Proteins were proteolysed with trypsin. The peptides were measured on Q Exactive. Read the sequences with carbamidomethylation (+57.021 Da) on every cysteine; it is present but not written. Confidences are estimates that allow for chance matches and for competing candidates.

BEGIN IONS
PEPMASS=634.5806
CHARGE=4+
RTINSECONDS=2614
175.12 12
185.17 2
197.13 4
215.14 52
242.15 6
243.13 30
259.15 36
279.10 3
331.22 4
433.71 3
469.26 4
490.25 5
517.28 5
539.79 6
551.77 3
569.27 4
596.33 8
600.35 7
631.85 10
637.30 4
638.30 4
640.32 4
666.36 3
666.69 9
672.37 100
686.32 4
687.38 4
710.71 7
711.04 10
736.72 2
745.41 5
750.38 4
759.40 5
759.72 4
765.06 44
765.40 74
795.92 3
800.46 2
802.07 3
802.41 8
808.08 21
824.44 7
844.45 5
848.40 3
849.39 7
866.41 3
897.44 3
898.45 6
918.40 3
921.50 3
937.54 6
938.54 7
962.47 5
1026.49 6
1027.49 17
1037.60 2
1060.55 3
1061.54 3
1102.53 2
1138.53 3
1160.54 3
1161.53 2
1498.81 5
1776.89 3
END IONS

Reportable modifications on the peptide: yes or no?
No.

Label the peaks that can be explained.
175.12 is y1; 215.14 is a2; 243.13 is b2; 259.15 is y4++; 279.10 is internal-YD; 331.22 is y2; 433.71 is y7++; 490.25 is y8++; 517.28 is y4; 539.79 is y9++; 596.33 is y10++; 631.85 is y11++; 640.32 is internal-PNRSAN; 672.37 is y18+++; 686.32 is y6-NH3; 710.71 is y19+++; 711.04 is y19+++ iso1; 745.41 is y13++; 765.06 is y20+++; 765.40 is y20+++ iso1; 808.08 is y21+++; 824.44 is y15++; 848.40 is y7-H2O; 849.39 is y7-NH3; 866.41 is y7; 962.47 is y8-NH3; 1060.55 is y9-H2O; 1061.54 is y9-NH3; 1160.54 is b10

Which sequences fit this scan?
#1 LEYDPNRSANIALVLYADGERR (99%)